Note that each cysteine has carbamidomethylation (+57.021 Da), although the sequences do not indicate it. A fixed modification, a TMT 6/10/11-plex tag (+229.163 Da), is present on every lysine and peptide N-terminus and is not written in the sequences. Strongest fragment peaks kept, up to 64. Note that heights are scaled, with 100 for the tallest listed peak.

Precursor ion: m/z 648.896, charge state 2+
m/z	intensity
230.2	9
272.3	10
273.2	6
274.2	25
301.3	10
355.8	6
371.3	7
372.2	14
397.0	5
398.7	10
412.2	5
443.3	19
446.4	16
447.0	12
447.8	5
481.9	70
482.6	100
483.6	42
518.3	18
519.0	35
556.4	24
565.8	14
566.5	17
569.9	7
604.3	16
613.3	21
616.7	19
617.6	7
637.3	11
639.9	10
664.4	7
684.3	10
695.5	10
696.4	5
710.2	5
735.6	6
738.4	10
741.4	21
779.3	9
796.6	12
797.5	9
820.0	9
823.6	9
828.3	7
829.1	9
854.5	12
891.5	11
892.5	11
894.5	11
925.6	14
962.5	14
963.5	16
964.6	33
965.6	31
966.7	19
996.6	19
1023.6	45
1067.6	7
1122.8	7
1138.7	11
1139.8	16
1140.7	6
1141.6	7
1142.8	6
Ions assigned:
- 274.2: y(2)
- 684.3: y(6)
- 741.4: y(7)
- 371.3: y(7)++
- 854.5: y(8)
- 925.6: y(9)
- 996.6: y(10)
- 301.3: b(1)
- 372.2: b(2)
- 443.3: b(3)
- 556.4: b(4)
- 613.3: b(5)
- 823.6: b(7)
- 894.5: b(8)
- 1023.6: b(9)
- 1122.8: b(10)
- 639.9: precursor-H2O++
Potential peptides:
  AAALGPLAEVR, confident, 99%
Modified residues: only the fixed ones; Elemental formula: C55[13C]4H102N15[15N]O16; Calculated mass: 1295.7764 Da; Share of listed intensity explained: 28%; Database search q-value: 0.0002; From protein: Nuclear pore complex protein (PAPYR_4394, A0ABQ8UPK1); Taxon: Paratrimastix pyriformis; Order taken from the database: P6-L7

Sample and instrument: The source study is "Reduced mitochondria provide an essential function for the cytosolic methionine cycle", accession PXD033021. The specimen is from Paratrimastix pyriformis. Recorded for this sample: material: cells; tmt channels: differential centrifugation subcellular fractions (LOPIT). The proteins underwent trypsin digestion. Instrument used: Orbitrap Fusion. Fragmentation used: CID. Fragments were measured at unit resolution, so match them within 0.5 m/z.